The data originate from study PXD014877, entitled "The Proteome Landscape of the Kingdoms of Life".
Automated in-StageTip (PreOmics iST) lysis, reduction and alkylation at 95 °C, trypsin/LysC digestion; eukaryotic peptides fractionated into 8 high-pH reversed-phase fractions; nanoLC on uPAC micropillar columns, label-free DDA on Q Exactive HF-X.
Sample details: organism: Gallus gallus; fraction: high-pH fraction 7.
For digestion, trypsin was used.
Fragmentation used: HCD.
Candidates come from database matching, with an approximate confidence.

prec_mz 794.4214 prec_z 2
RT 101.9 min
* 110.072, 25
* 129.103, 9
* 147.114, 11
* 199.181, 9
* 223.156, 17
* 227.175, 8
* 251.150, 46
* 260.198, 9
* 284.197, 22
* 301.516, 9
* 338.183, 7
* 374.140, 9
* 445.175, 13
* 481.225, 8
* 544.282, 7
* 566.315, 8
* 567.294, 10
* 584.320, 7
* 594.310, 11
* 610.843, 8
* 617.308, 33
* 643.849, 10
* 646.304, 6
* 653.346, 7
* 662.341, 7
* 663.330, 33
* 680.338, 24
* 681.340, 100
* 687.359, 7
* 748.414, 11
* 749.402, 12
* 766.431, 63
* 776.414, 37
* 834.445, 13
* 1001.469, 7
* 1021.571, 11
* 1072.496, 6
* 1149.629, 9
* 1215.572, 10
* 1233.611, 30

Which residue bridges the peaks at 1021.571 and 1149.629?
The spacing comes out at 128.058. That corresponds to glutamine (Q), residue mass 128.059.

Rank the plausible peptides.
LTSHQMLSSTEILK
Confidence in the match: near certain

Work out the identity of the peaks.
y1	147.114
y2	260.198
y9	1021.571
y10	1149.629
y11++	643.849
y12++	687.359
b5	567.294
b11	1215.572
y1-H2O	129.103
y10-H2O++	566.315
imm H	110.072

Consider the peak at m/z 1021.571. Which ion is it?
The peak at m/z 1021.571 is assigned to y9, which represents the last 9 residues (MLSSTEILK), charge 1+.

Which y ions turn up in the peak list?
y1, y2, y9, y10, y11 and y12.